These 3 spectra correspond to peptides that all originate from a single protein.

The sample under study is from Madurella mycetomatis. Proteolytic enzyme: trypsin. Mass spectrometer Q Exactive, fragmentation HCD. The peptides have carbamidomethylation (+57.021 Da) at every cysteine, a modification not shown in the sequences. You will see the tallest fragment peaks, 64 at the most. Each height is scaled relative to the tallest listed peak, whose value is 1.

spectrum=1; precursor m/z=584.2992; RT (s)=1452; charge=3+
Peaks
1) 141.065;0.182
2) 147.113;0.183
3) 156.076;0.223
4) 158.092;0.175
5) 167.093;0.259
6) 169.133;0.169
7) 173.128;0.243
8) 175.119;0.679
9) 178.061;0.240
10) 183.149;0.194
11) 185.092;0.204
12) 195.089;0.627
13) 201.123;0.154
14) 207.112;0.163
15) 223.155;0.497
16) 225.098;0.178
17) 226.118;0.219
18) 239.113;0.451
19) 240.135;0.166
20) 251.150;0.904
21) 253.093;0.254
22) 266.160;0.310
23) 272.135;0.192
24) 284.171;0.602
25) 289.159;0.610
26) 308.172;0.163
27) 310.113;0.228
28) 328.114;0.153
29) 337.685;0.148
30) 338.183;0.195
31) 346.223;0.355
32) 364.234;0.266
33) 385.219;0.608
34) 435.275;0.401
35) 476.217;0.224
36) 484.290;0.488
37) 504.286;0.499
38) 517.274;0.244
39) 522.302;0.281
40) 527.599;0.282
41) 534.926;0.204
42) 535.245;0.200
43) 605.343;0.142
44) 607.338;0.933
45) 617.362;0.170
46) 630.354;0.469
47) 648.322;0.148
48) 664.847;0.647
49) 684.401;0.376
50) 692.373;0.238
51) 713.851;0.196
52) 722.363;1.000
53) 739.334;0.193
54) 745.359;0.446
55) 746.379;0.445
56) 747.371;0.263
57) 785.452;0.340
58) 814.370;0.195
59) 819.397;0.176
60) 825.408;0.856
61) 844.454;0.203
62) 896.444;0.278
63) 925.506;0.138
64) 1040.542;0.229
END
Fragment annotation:
175.119 → y1
289.159 → y2
517.274 → y4
630.354 → y5
844.454 → y7
607.338 → y11^2+
664.847 → y12^2+
722.363 → y13^2+
527.599 → y14^3+
819.397 → y15^2+
308.172 → b3
158.092 → y1-NH3
272.135 → y2-NH3
1040.542 → y9-NH3
713.851 → y13-NH3^2+
310.113 → int. GHD
484.290 → int. RVDI
What it could be:
#1 IGHDN[Deamidated]GVGRVDIVENR (near certain, 99%)

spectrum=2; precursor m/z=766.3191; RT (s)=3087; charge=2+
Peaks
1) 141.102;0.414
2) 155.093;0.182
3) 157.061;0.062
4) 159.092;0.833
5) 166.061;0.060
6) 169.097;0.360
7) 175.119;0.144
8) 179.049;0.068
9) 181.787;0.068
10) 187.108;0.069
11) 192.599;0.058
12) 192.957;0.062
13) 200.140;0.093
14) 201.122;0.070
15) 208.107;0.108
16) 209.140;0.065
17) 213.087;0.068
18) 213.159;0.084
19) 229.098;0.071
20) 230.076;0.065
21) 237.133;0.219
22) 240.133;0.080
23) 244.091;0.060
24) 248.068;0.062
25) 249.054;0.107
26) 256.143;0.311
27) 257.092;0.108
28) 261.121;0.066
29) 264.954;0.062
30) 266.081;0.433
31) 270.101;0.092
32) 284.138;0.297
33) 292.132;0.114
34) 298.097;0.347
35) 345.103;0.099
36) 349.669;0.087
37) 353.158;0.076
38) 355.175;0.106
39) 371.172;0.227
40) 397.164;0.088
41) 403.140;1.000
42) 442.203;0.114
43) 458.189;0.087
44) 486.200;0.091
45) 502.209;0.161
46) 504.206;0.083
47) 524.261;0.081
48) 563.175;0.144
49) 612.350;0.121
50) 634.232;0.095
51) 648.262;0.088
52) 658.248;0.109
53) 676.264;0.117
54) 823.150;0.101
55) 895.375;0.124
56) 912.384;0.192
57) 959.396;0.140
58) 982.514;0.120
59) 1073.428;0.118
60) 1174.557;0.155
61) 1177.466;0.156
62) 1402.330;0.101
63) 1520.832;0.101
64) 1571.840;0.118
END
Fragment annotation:
266.081 → y2
403.140 → y3
502.209 → y4
959.396 → y8
1177.466 → y10
169.097 → b2
355.175 → b3
442.203 → b4
248.068 → y2-H2O
141.102 → a2
345.103 → int. DDN
353.158 → int. PWS-H2O
371.172 → int. PWS
397.164 → int. VHC
458.189 → int. DDNL
159.092 → immonium W
What it could be:
#1 APWSMDDNLVHCS (near certain, 99%)

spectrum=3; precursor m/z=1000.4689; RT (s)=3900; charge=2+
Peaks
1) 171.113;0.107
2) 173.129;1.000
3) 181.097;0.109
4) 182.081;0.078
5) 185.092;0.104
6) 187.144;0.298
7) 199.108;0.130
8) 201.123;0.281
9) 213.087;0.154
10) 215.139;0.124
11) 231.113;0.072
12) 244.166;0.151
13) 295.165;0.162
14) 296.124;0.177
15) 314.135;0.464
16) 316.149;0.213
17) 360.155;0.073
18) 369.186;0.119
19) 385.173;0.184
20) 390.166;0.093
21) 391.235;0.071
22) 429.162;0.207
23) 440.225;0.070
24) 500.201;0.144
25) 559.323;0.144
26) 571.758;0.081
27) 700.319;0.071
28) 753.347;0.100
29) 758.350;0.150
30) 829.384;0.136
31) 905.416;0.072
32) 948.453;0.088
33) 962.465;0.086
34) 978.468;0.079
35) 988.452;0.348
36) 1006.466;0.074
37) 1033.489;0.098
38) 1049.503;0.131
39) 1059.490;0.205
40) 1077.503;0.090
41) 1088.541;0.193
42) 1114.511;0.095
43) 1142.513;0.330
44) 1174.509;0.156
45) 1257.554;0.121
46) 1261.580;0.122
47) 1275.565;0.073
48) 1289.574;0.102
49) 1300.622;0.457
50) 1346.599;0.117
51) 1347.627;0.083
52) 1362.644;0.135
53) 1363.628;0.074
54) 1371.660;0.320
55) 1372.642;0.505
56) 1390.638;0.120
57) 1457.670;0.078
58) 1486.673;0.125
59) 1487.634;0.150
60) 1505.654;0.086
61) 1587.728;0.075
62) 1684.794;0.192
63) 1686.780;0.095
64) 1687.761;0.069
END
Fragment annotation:
182.081 → y1
295.165 → y2
1088.541 → y8
1300.622 → y10
1371.660 → y11
1486.673 → y12
1587.728 → y13
1684.794 → y14
201.123 → b2
316.149 → b3
700.319 → b7
1457.670 → b13
1687.761 → b15-H2O
173.129 → a2
296.124 → int. DPT-H2O
314.135 → int. DPT
369.186 → int. PDR
385.173 → int. PTDA
390.166 → int. PYE
429.162 → int. DPTD
440.225 → int. APDR
758.350 → int. PDRPYE
What it could be:
#1 TVDPTDAPDRPYEFTIY (near certain, 99%)

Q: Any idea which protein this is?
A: Argininosuccinate synthase (MMYC01_202371, A0A175W9J8).

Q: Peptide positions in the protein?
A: APWSMDDNLVHCS (192-204), TVDPTDAPDRPYEFTIY (225-241), IGHDNGVGRVDIVENR (270-285).

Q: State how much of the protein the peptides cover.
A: 46 of 430 residues, which is 11%.